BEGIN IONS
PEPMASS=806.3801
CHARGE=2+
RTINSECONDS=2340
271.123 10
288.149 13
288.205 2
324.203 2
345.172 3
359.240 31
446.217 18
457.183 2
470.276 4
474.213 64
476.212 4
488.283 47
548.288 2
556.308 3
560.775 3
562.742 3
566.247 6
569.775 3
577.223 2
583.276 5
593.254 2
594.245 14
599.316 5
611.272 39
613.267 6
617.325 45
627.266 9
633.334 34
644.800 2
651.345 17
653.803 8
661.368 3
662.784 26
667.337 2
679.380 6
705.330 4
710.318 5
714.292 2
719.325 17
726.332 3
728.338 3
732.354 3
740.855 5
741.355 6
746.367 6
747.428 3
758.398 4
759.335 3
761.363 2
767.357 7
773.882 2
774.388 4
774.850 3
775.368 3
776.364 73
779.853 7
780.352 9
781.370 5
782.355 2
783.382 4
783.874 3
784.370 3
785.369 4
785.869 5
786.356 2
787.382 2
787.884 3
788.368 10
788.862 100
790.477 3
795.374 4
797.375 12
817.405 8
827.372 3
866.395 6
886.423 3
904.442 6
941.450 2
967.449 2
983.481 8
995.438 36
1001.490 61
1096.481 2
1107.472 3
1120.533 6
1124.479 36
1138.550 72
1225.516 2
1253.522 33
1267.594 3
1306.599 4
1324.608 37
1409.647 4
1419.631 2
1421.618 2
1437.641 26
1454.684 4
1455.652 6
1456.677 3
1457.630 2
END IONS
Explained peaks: 288.205 (y2), 359.240 (y3), 488.283 (y4), 617.325 (y5), 746.367 (y6), 817.405 (y7), 904.442 (y8), 1001.490 (y9), 1138.550 (y10), 569.775 (y10²⁺), 1267.594 (y11), 1324.608 (y12), 740.855 (y13²⁺), 288.149 (b2), 345.172 (b3), 474.213 (b4), 611.272 (b5), 866.395 (b8), 995.438 (b9), 1124.479 (b10), 562.742 (b10²⁺), 1253.522 (b11), 627.266 (b11²⁺), 662.784 (b12²⁺), 1437.641 (b13), 719.325 (b13²⁺), 470.276 (y4-H2O), 599.316 (y5-H2O), 886.423 (y8-H2O), 983.481 (y9-H2O), 1120.533 (y10-H2O), 560.775 (y10-H2O²⁺), 1306.599 (y12-H2O), 653.803 (y12-H2O²⁺), 732.354 (y13-NH3²⁺), 271.123 (b2-NH3), 457.183 (b4-NH3), 594.245 (b5-NH3), 1419.631 (b13-H2O), 710.318 (b13-H2O²⁺), 446.217 (a4), 583.276 (a5), 1096.481 (a10), 1409.647 (a13), 797.375 (prec-H2O²⁺), 741.355 (y13²⁺ 13C)
Interpretation: MRGEHPSAEEEALR
Probability: 99%
Modifications: none
Formula: C65H106N22O24S
Precursor mass error: -0.9 ppm
Explained intensity: 65%
Observed mass: 1610.746 Da
Residues the ladder does not order: none

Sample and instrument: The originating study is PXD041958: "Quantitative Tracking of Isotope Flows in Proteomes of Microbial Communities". Sample details: organism: acid mine drainage microbial community; material: biofilm; time: time point 0; setting: laboratory bioreactor, 40 °C, aerobic. Enzymatic digestion was performed using trypsin. These are CID spectra acquired on LTQ Orbitrap Velos.